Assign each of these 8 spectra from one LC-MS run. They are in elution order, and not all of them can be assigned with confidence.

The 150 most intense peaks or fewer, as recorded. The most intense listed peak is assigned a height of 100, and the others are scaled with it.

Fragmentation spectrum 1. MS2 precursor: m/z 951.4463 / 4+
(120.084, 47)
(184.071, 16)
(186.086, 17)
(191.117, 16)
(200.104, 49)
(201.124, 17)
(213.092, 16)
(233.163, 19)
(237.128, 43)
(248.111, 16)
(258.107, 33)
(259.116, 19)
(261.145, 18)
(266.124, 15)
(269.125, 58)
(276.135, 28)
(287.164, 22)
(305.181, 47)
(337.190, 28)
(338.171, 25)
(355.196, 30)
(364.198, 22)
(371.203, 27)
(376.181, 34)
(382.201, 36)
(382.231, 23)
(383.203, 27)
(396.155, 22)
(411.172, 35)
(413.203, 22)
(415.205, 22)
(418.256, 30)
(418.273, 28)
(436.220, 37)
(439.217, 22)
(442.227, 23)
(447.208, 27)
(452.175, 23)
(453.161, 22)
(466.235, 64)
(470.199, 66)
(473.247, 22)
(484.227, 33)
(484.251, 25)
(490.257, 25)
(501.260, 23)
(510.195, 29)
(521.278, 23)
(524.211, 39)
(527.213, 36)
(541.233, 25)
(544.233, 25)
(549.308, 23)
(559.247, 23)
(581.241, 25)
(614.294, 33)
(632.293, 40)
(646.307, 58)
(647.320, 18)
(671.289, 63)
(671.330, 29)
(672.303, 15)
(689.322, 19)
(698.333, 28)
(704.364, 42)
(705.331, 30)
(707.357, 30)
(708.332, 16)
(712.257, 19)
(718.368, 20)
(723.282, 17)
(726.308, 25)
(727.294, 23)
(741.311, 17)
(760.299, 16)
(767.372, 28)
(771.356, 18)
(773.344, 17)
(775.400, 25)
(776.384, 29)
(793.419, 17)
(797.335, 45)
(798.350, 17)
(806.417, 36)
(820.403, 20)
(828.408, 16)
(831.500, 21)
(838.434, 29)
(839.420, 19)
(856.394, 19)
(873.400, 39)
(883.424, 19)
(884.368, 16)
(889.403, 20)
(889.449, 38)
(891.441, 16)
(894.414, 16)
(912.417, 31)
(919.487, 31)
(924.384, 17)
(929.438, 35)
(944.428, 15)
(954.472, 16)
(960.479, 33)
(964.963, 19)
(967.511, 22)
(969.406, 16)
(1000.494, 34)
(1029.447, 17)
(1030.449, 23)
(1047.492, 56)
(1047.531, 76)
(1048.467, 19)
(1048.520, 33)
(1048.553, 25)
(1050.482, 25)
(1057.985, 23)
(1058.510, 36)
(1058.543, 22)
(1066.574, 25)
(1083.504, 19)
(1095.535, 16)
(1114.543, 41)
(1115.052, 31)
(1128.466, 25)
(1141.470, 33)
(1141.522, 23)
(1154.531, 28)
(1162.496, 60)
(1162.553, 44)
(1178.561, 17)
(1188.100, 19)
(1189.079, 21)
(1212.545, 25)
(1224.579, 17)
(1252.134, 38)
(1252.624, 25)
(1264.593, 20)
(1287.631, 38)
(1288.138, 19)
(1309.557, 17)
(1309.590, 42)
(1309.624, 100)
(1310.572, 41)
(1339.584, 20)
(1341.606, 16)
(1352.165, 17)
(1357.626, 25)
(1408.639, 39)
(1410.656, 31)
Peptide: QASITMGPSGNGGAAGAFLDAALAQHVFN(+0.98)SANAGNDLSAK - 0.85
Matched peaks: int PSGNGG = 470.199; y13-H2O++ = 646.307; b3-H2O = 269.125; y11 = 1047.492; b2 = 200.104; Imm-F = 120.084; y3 = 305.181; y12 = 1162.553; y13 = 1309.590; y7 = 704.364; y22++ = 1114.543; b9 = 873.400; y25++ = 1252.134; y9 = 889.449; y26++ = 1287.631; y9-H2O++ = 436.220; b4-H2O = 382.201; y20++ = 1000.494; b6-H2O = 614.294; y10 = 960.479; b10-H2O = 912.417; y22++ isotope = 1115.052; b17-H2O = 1410.656; b7-H2O = 671.330; int GAF = 276.135; y4 = 418.273; b5-NH3 = 484.251; b14-NH3 = 1212.545; b16 = 1357.626; y8 = 775.400; b5 = 501.260; b13-NH3 = 1141.522; b26-H2O++ = 1189.079; b16-H2O = 1339.584; y19++ = 964.963; b12-H2O = 1083.504; b7 = 689.322; y23++ = 1188.100; b9-NH3 = 856.394; y26++ isotope = 1288.138; y2-NH3 = 201.124; y16-H2O++ = 828.408; b7-NH3 = 672.303

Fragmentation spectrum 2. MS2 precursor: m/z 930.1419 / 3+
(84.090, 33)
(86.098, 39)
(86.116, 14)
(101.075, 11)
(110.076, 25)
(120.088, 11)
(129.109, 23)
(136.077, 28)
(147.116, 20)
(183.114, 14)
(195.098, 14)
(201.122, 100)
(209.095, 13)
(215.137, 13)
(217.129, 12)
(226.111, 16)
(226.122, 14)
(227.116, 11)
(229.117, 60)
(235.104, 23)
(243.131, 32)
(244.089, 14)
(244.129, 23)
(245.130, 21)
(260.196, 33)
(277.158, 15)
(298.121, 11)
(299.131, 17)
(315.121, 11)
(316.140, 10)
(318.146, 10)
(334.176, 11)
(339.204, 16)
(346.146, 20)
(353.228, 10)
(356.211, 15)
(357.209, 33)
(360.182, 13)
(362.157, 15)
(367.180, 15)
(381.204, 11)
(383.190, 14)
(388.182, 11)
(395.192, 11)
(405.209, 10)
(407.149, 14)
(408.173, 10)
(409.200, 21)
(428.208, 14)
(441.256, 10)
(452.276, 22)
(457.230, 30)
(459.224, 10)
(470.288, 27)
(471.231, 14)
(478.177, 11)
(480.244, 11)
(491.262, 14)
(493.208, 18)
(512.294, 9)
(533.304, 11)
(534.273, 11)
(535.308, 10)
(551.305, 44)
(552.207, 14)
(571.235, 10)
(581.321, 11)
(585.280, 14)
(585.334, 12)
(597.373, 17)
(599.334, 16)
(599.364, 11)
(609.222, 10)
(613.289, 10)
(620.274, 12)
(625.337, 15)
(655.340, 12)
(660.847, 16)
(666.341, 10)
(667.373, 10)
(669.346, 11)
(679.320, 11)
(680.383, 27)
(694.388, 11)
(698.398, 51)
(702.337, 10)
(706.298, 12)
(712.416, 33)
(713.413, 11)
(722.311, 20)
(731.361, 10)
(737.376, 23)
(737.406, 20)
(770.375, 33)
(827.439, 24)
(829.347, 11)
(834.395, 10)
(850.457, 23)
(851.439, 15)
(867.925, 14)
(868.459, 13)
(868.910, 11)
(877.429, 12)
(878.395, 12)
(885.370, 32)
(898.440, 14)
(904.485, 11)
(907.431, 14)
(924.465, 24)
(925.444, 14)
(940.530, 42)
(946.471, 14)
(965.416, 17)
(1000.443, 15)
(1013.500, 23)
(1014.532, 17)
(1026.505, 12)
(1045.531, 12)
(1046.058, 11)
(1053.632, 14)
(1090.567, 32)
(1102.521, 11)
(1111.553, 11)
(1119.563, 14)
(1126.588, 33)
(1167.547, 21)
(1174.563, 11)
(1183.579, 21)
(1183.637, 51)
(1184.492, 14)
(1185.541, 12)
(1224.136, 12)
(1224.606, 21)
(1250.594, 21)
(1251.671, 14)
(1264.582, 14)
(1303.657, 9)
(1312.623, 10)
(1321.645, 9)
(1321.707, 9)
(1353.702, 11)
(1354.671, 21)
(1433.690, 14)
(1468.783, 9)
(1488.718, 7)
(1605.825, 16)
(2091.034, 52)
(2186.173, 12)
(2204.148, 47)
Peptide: DILDKIELIGNENHGLYLADQYIK isolated at M+1 - 0.85
Matched peaks: a2 = 201.122; b2 = 229.117; b6 = 698.398; y10 = 1183.637; b8 = 940.530; Imm-L/I = 86.098; y9 = 1126.588; y2 = 260.196; int LDK = 357.209; b4 = 457.230; Imm-Y = 136.077; b6-H2O = 680.383; b7 = 827.439; y16++ = 924.465; y6 = 737.376; y7 = 850.457; y11++ = 660.847; y15++ = 867.925; int HGLY = 471.231; b9 = 1053.632; y6-H2O++ = 360.182; b5 = 585.334; y18++ = 1045.531; int GLY = 334.176; y4-H2O = 533.304; b12 = 1353.702; y5 = 666.341; int QYI = 405.209; y11-NH3 = 1303.657

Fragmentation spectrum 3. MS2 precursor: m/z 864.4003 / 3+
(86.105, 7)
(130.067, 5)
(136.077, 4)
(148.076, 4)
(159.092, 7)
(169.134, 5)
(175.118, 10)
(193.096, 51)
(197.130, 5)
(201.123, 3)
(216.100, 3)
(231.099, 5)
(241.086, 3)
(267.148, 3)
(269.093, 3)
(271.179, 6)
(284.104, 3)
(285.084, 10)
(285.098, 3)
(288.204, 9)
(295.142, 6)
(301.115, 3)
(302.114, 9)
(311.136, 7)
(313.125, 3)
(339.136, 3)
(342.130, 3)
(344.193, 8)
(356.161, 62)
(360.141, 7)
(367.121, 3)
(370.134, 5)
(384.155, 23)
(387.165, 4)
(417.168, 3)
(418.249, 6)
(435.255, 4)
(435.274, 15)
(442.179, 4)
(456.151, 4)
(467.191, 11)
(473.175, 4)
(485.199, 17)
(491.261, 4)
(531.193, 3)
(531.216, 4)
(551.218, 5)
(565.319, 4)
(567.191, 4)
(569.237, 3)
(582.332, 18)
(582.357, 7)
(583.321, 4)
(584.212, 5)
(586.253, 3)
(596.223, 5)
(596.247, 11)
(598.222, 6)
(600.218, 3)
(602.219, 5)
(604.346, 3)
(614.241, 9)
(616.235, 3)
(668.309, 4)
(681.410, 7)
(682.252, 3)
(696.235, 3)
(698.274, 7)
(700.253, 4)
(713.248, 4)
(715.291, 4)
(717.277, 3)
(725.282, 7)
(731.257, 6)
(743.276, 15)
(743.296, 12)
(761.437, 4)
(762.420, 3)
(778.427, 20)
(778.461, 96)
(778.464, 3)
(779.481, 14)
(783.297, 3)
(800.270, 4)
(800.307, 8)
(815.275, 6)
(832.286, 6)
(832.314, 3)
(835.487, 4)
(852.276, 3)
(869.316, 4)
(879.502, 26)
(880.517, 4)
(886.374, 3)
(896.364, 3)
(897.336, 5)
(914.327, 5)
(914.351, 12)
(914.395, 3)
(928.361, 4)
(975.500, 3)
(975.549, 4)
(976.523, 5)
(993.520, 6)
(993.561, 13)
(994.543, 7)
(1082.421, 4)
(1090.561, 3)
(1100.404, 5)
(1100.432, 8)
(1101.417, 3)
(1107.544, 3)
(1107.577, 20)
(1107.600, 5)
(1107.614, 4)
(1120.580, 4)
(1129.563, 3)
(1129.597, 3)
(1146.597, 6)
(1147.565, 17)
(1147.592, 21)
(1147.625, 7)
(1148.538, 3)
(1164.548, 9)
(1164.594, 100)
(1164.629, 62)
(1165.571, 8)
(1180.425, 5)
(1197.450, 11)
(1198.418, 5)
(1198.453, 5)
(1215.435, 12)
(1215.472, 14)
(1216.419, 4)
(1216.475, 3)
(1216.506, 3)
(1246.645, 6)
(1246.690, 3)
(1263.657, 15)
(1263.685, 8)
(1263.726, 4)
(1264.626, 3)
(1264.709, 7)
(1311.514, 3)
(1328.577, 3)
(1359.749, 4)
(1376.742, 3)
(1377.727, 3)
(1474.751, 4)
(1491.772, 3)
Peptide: (+57.02)-YYTEEGNWDLVGNNTPVFFIR - 0.70
Matched peaks: y6 = 778.461; a2 = 356.161; y10 = 1164.629; a1 = 193.096; y7 = 879.502; b2 = 384.155; y10-NH3 = 1147.592; y4 = 582.332; b3 = 485.199; y3 = 435.274; b9 = 1215.472; y8 = 993.561; b5 = 743.296; b7 = 914.351; b9-H2O = 1197.450; b3-H2O = 467.191; b4-H2O = 596.247; y1 = 175.118; y2 = 288.204; int WD = 302.114; b4 = 614.241; b8 = 1100.432; y11 = 1263.685; b6 = 800.307; Imm-W = 159.092; int TEE = 360.141; y5 = 681.410; b5-H2O = 725.282; y10-H2O = 1146.597; y3-NH3 = 418.249; y11-NH3 = 1246.645; y2-NH3 = 271.179; int FF = 295.142; y8-NH3 = 976.523; b7-NH3 = 897.336; y9 = 1107.600; int PV-CO = 169.134; int TE = 231.099; b9-H2O isotope = 1198.453; int PV = 197.130; b9-NH3 = 1198.418; a5 = 715.291; b8-H2O = 1082.421; Imm-Y = 136.077; y6-NH3 = 761.437; y4-NH3 = 565.319; y12-NH3 = 1359.749; int GNNT = 387.165; y8-H2O = 975.549; int GNWD = 473.175; y13-NH3 = 1474.751; int PVFFI = 604.346; int TEE-H2O = 342.130; y9-NH3 = 1090.561; int FF-CO = 267.148; b10-NH3 = 1311.514; b9 isotope = 1216.475; int EGN = 301.115; y13 = 1491.772; a4 = 586.253; y12 = 1376.742; int NT = 216.100

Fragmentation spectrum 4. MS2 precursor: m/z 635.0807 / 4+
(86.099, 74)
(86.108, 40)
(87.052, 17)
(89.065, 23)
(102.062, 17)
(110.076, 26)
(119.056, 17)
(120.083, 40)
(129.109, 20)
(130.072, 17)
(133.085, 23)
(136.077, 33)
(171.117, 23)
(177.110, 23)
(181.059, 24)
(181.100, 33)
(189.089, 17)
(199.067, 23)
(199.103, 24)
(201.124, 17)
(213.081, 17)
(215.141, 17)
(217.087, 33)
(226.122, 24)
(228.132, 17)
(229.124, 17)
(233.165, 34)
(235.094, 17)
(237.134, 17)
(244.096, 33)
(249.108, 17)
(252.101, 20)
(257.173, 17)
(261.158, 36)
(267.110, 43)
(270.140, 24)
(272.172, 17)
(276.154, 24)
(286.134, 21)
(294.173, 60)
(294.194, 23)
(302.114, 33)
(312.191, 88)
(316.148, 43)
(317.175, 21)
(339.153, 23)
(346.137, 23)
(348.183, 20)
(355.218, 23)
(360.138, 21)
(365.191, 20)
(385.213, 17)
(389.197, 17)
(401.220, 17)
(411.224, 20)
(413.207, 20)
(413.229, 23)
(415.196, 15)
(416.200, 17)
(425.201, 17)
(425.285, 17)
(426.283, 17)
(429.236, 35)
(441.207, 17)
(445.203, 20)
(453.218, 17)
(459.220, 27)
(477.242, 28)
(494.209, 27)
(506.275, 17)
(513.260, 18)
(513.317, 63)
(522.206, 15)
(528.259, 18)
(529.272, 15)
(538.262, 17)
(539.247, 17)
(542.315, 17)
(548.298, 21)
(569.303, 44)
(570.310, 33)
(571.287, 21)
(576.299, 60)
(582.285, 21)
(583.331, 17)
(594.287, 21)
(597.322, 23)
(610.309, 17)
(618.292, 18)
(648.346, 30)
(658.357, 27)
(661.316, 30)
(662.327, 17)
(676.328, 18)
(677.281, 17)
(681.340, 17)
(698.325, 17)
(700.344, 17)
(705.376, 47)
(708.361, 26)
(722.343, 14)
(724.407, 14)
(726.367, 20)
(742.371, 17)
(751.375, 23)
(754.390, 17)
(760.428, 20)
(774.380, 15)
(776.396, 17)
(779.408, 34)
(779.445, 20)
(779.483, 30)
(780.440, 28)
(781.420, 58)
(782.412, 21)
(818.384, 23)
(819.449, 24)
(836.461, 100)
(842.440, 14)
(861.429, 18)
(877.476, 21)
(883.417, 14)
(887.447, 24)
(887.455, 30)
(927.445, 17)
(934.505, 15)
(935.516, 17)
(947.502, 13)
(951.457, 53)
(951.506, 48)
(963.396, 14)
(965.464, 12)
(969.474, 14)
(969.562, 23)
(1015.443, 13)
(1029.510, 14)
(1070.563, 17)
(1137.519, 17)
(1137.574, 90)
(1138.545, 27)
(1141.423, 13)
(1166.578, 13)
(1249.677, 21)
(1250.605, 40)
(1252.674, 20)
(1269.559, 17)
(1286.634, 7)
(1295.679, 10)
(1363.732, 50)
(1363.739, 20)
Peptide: LFSEVIESAPTILWN(+0.98)GPLGVHEK - 0.50; alternatively LFSEVIESAPTIIWN(+0.98)GPLGVHEK - 0.50
Matched peaks (best match): y8 = 836.461; y10 = 1137.574; int PTI = 312.191; Imm-L/I = 86.099; b5 = 576.299; y14++ = 781.420; y9 = 951.506; y5 = 569.303; int SEV = 316.148; Imm-F = 120.083; b2 = 261.158; int SEVI = 429.236; a2 = 233.165; y5 isotope = 570.310; b4 = 477.242; b4-H2O = 459.220; y8-NH3 = 819.449; y2 = 276.154; b8-H2O = 887.447; y3 = 413.207; y12 = 1363.739; y7 = 779.445; y6+++ = 228.132; int LWN(+0.98) = 415.196

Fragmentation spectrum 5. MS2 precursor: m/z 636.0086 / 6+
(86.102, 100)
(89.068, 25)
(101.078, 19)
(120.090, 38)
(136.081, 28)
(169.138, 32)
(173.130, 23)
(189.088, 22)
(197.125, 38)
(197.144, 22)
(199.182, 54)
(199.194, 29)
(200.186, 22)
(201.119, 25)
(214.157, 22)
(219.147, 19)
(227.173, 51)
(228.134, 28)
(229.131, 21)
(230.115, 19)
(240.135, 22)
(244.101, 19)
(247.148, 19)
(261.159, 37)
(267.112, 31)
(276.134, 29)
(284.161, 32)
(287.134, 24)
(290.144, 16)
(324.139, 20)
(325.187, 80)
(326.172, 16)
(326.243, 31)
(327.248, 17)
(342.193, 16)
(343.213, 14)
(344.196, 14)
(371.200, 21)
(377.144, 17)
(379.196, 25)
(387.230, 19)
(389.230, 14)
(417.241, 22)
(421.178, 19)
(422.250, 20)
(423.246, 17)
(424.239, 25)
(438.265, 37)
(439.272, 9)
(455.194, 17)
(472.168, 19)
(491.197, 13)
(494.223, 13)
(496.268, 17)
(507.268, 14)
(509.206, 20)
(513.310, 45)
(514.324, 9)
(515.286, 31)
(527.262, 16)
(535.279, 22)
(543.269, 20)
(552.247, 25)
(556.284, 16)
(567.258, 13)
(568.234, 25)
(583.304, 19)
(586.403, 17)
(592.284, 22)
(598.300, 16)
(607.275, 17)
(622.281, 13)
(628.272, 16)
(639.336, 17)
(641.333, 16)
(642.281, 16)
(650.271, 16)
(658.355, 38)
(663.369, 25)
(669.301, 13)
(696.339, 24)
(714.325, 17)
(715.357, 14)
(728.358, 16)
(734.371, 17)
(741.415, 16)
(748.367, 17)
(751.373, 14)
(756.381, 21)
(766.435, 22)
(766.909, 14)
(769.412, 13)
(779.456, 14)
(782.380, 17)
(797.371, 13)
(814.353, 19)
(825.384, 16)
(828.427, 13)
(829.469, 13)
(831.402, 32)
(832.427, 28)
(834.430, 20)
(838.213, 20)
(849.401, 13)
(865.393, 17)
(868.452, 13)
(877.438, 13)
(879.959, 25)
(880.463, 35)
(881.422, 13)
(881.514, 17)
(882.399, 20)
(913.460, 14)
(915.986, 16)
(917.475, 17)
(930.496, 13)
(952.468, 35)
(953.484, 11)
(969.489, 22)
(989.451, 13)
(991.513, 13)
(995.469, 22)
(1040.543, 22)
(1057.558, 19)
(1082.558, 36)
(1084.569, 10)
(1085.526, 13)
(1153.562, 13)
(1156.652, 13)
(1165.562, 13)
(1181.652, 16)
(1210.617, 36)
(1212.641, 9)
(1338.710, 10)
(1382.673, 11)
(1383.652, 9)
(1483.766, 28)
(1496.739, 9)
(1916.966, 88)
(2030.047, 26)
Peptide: LIVFLNENNVPVQLTSISAPEH(+57.02)KFEGLTQIFQK - 0.20; alternatively LIVFLNENNVPVQLTSISAPEHK(+57.02)FEGLTQIFQK - 0.10; alternatively LIVFLNENNVPVQLTSISAPE(+57.02)HKFEGLTQIFQK - 0.05
Matched peaks (best match): y16 = 1916.966; a2 = 199.182; b2 = 227.173; y10 = 1210.617; y14++ isotope = 880.463; b3 = 326.243; y17 = 2030.047; y5 = 663.369; y14++ = 879.959; b9-NH3 = 1040.543; b9 = 1057.558; b5 = 586.403; y12++ = 766.909; b7 = 829.469; y11 = 1338.710

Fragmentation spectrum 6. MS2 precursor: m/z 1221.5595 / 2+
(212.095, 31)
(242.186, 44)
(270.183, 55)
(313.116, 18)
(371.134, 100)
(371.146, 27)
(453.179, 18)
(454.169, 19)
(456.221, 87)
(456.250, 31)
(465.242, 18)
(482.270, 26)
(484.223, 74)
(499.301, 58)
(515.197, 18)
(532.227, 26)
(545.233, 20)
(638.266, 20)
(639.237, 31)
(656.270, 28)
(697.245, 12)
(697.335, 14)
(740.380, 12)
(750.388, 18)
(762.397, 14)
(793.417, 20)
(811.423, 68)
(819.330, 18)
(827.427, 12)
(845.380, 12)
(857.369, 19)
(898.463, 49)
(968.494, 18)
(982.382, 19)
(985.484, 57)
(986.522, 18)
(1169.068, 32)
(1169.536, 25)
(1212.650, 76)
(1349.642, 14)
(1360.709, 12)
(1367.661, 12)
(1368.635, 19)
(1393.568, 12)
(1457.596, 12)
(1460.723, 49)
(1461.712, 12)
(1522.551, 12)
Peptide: C(+57.02)LN(-17.03)IGDYYTFNLSSPNTPNLR - 0.40
Matched peaks: b3 = 371.134; y11 = 1212.650; b4 = 484.223; y7 = 811.423; y4 = 499.301; y9 = 985.484; y8 = 898.463; y13 = 1460.723; b6-NH3 = 639.237; b6 = 656.270; y4-NH3 = 482.270; b6-H2O = 638.266; y7-H2O = 793.417; b8 = 982.382; b7 = 819.330; y9-NH3 = 968.494

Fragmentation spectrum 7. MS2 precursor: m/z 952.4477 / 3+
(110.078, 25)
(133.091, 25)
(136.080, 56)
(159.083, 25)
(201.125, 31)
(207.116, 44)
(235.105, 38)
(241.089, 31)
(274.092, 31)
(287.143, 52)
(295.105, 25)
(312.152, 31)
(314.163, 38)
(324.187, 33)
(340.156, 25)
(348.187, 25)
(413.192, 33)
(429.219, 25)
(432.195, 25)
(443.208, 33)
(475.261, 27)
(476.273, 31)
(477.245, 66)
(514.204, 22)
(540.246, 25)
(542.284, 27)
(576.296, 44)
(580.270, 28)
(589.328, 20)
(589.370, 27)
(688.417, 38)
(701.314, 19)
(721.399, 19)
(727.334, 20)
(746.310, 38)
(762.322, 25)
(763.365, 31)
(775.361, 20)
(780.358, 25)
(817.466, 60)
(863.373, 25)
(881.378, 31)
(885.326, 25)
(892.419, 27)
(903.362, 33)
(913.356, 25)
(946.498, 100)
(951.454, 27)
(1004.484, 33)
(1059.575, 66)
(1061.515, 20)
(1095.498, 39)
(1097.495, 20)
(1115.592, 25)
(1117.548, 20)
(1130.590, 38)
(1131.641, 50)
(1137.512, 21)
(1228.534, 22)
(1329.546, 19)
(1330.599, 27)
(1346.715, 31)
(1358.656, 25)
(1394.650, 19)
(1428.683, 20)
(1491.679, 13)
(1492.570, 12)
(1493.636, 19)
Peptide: YAPLSDEHTTMTYSQALEEVLN(+0.98)TLK - 0.80
Matched peaks: y8 = 946.498; y9 = 1059.575; y7 = 817.466; a2 = 207.116; b2 = 235.105; y6 = 688.417; int ALEE = 443.208; y4 = 476.273; int HTT = 340.156; b15++ = 863.373; b11-H2O = 1228.534; b10-H2O = 1097.495; b12-H2O = 1329.546

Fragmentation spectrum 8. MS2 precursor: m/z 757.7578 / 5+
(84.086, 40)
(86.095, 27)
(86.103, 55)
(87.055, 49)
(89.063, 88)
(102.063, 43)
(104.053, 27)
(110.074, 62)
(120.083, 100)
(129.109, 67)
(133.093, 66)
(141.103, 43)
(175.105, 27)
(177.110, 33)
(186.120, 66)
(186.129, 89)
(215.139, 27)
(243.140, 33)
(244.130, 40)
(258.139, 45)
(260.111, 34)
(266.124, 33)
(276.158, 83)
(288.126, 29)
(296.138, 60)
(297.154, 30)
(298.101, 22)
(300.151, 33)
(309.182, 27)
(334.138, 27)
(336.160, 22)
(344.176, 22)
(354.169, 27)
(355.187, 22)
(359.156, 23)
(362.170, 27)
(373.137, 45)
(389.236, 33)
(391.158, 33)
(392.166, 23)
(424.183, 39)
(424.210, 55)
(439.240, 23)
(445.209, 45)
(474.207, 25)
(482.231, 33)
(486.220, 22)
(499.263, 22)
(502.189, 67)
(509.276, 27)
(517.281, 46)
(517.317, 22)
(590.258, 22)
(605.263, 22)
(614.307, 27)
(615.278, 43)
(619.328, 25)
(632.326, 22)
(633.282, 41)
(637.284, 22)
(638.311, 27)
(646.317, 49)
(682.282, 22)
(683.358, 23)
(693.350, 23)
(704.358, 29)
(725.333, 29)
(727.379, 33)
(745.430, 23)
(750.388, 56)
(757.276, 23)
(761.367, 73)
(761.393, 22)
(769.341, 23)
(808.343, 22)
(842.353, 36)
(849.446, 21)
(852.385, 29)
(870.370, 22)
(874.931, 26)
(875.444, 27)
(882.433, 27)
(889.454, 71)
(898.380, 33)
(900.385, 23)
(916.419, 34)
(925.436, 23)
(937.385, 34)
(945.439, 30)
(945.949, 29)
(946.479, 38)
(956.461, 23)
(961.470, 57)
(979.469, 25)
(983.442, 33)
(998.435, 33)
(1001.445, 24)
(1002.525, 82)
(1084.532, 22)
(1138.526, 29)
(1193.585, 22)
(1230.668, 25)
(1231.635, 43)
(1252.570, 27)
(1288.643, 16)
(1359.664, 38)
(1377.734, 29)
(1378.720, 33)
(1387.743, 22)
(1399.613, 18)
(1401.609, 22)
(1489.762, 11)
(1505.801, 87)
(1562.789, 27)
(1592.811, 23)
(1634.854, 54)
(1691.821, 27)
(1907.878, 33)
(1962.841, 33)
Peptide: GVSAH(+57.02)QITTGEAC(+57.02)HLEASMIEGAFDLLKDEGALEK - 0.20; alternatively (+57.02)-GVSAHQITTGEAC(+57.02)HLEASMIEGAFDLLKDEGALEK - 0.10
Matched peaks (best match): Imm-F = 120.083; y14 = 1505.801; y2 = 276.158; y7 = 761.367; y8 = 889.454; y3-H2O++ = 186.120; Imm-H = 110.074; b7 = 750.388; y15 = 1634.854; int DEGA = 373.137; b3 = 244.130; y3 = 389.236; int GAFD = 391.158; y8+++ = 297.154; b18-NH3++ = 945.439; b24+++ = 852.385; y12 = 1377.734; b18-NH3++ isotope = 945.949; b11 = 1138.526; Imm-L/I = 86.095; Imm-M = 104.053; int AFD = 334.138; y11 = 1230.668; int TGEA = 359.156; y23++ = 1288.643

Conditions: Experimental condition: organism: Helicobacter pylori. The sample was digested using trypsin.